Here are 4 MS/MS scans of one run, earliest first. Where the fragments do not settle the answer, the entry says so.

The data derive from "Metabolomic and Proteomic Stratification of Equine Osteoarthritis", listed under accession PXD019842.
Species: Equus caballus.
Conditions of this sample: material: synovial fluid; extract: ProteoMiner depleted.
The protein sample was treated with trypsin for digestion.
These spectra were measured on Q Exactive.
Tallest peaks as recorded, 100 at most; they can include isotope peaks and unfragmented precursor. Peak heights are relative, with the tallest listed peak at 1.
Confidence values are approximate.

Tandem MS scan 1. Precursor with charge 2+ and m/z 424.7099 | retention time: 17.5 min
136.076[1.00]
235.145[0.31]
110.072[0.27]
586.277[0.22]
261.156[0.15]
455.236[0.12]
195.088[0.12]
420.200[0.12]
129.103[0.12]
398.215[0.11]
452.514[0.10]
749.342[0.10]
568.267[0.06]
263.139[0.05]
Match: VYMGHGGK - confident
Modified residues: none | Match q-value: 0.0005
Fragment assignments:
ion	m/z
H immonium	110.072
y1-H2O+	129.103
Y immonium	136.076
internal GH	195.088
a2+	235.145
y3+	261.156
b2+	263.139
y4+	398.215
y5+	455.236
y6+	586.277
y7+	749.342

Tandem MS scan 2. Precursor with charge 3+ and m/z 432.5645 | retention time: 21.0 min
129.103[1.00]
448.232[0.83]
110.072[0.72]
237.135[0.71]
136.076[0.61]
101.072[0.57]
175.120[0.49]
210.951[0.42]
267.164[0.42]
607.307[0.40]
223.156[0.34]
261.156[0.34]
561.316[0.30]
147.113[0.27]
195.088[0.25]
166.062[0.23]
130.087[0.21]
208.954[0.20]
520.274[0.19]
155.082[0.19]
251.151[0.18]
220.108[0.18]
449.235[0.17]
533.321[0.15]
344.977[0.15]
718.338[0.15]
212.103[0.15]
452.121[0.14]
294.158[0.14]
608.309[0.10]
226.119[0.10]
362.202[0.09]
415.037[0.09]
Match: VHGPGIQSGTTNK - confident
Modified residues: none | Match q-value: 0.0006 | From protein: Filamin A (FLNA, F7BH02)
Fragment assignments:
ion	m/z
Q immonium	101.072
H immonium	110.072
y1-H2O+	129.103
y1-NH3+	130.087
y1+	147.113
internal GP	155.082
internal HG	195.088
internal GPG	212.103
b2+	237.135
y2+	261.156
b3+	294.158
y3+	362.202
b5+	448.232
b5+ iso1	449.235
y5+	520.274
a6+	533.321
b6+	561.316
y6+	607.307
y6+ iso1	608.309
y7-NH3+	718.338

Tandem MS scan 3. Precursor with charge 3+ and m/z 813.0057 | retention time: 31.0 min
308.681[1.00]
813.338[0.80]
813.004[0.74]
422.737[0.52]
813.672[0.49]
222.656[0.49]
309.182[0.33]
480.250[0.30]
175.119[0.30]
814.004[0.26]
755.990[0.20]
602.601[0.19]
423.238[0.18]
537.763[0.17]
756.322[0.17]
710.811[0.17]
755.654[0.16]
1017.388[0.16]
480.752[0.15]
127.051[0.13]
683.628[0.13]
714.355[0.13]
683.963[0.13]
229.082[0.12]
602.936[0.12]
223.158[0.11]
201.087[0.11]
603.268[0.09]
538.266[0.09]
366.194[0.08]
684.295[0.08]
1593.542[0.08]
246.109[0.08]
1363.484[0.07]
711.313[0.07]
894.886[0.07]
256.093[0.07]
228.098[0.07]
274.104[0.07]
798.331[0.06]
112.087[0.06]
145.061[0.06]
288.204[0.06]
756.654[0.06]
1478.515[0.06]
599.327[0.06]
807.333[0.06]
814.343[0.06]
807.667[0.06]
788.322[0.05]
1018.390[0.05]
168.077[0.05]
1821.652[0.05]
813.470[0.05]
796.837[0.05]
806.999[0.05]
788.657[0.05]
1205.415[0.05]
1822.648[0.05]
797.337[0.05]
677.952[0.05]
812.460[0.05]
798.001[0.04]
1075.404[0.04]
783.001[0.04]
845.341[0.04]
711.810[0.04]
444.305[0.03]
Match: (+57.02)-DTDQDGRGDAC(+57.02)DDDIDGDRIR - tentative; D(+57.02)TDQDGRGDAC(+57.02)DDDIDGDRIR - doubtful
Fragment assignments (first sequence):
ion	m/z
R-NH3 immonium	112.087
a1+	145.061
y1+	175.119
y3++	222.656
y3++ iso1	223.158
a2+	246.109
b2-H2O+	256.093
b2+	274.104
y2+	288.204
y5++	308.681
y5++ iso1	309.182
y6++	366.194
y7++	422.737
y7++ iso1	423.238
y3+	444.305
y8++	480.250
y8++ iso1	480.752
y9++	537.763
y9++ iso1	538.266
y5-NH3+	599.327
y18+++	683.628
y18+++ iso1	683.963
y18+++ iso2	684.295
y12++	710.811
y12++ iso1	711.313
y12++ iso2	711.810
y6-NH3+	714.355
y20+++	755.654
y20+++ iso1	755.990
y20+++ iso2	756.322
y20+++ iso3	756.654
y14-NH3++	788.322
y14++	796.837
y14++ iso1	797.337
prec-H2O+++	806.999
prec-H2O+++ iso1	807.333
prec-H2O+++ iso2	807.667
prec+++	813.004
prec+++ iso1	813.338
prec+++ iso2	813.672
prec+++ iso3	814.004
b7+	845.341
y16-NH3++	894.886
b9+	1017.388
b9+ iso1	1018.390
b19++	1075.404
b12+	1363.484
b13+	1478.515
b14+	1593.542
b16+	1821.652
b16+ iso1	1822.648

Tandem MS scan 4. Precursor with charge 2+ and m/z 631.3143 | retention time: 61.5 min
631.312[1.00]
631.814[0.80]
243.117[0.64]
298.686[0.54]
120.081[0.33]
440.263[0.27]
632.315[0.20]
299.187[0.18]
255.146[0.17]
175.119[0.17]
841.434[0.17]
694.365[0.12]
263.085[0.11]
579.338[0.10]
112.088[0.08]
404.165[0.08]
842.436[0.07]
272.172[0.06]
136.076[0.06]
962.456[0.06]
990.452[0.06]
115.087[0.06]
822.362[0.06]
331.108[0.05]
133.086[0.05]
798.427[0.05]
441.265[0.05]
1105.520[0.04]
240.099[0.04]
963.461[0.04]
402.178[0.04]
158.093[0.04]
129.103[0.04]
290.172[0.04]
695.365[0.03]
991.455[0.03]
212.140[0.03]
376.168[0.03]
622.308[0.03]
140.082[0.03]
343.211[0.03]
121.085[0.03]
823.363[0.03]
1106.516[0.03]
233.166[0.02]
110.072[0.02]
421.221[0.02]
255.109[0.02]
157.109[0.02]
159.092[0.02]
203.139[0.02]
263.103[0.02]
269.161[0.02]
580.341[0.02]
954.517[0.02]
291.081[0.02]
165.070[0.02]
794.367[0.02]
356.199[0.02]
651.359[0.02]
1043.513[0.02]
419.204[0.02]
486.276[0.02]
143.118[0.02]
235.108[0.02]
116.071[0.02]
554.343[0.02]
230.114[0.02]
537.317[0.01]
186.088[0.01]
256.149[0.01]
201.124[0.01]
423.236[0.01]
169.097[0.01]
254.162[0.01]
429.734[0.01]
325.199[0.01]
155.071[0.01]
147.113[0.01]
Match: C(+39.99)FIFDRPAPR - leaning
Fragment assignments:
ion	m/z
R-NH3 immonium	112.088
F immonium	120.081
F immonium iso1	121.085
y1-H2O+	157.109
y1-NH3+	158.093
internal PA	169.097
y1+	175.119
internal FD-CO	235.108
y2-H2O+	254.162
y2-NH3+	255.146
y2-NH3+ iso1	256.149
a2+	263.085
internal FD	263.103
y2+	272.172
y5-NH3++	290.172
b2+	291.081
y5++	298.686
y5++ iso1	299.187
y3-H2O+	325.199
y3+	343.211
y6++	356.199
a3+	376.168
b3+	404.165
internal FDR	419.204
y7-NH3++	421.221
y4-NH3+	423.236
y7++	429.734
y4+	440.263
y4+ iso1	441.265
y8++	486.276
y5-NH3+	579.338
y5-NH3+ iso1	580.341
prec-H2O++	622.308
prec++	631.312
prec++ iso1	631.814
prec++ iso2	632.315
y6-NH3+	694.365
y6-NH3+ iso1	695.365
a6+	794.367
b6+	822.362
b6+ iso1	823.363
y7-NH3+	841.434
y7-NH3+ iso1	842.436
y8-NH3+	954.517
a8+	962.456
a8+ iso1	963.461
b8+	990.452
b8+ iso1	991.455